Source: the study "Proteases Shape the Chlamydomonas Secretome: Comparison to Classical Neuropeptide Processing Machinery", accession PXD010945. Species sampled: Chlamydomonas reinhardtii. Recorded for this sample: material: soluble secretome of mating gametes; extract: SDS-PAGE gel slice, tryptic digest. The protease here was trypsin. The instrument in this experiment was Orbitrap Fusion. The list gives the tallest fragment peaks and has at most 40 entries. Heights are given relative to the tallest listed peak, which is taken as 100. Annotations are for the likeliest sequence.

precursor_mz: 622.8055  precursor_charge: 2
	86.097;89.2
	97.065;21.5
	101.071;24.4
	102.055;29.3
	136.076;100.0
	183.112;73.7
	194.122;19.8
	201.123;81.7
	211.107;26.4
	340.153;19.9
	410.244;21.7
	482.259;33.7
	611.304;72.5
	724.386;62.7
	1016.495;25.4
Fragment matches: 86.10 -> immonium L/I, 102.06 -> a(1), 136.08 -> immonium Y, 201.12 -> a(2), 211.11 -> b(2)-H2O, 340.15 -> b(3)-H2O, 482.26 -> y(4), 611.30 -> y(5), 724.39 -> y(6), 1016.50 -> y(8)
Peptide: EVEYLESFTK
Confidence: 0.90
PTMs: none
Precursor neutral mass: 1243.596 Da
Residues whose order the peaks leave open: E1-V2, E3-Y4, S7-K10